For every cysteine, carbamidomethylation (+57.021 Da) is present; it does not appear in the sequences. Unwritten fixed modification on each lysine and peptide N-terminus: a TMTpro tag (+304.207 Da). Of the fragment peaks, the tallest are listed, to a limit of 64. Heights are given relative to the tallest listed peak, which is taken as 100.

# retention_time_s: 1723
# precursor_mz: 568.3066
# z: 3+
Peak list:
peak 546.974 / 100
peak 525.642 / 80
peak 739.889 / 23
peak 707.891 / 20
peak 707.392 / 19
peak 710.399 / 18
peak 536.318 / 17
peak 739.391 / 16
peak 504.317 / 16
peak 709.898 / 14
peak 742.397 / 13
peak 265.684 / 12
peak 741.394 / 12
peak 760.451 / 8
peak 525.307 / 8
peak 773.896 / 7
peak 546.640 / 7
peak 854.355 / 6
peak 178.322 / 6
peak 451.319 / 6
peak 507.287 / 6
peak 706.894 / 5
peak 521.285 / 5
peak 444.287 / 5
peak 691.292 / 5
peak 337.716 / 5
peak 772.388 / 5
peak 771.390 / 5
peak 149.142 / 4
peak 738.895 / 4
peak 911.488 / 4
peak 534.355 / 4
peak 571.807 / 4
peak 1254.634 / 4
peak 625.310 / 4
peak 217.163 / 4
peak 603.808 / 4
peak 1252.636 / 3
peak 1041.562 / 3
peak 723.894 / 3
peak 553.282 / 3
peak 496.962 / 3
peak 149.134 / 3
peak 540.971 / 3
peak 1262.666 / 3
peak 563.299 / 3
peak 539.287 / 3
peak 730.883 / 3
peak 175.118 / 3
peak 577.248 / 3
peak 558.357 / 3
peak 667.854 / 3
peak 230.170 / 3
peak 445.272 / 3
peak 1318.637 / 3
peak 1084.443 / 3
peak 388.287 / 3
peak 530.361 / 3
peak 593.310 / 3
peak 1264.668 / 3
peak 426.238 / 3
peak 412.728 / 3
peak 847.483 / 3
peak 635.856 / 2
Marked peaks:
451.32 → y1 +K
412.73 → y4++ +PEM(ox)
911.49 → y5 +S
558.36 → b2 +RP
553.28 → b7++
534.36 → y2-CH4SO
760.45 → y4-CH4SO
847.48 → y5-CH4SO
1041.56 → b7-CH4SO
546.97 → parent-CH4SO+++
Suggested sequence: RPM(ox)SSPEM(ox)K
Chance of being right: 90%
Also possible: none close
Theoretical neutral mass: 1701.9039 Da | Precursor error: -3.5 ppm | Share of listed intensity explained: 24% | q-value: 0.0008 | Taxon: Homo sapiens | Residues the ladder does not order: R1-P2, M3-S4, P6-E7

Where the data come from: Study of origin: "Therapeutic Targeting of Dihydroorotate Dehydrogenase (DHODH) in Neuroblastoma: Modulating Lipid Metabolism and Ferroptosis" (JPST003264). The analysed material came from Homo sapiens. Sample conditions: strain: SK-N-BE(2)C; material: cells; medium: DMEM with 10% fetal bovine serum; mixed conditions: Regorafenib vs DMSO vehicle, DHODH shRNA knockdown vs LacZ control; fraction: fraction 7. Enzyme used for proteolysis: trypsin. Acquisition details: instrument Orbitrap Fusion Lumos, fragmentation HCD.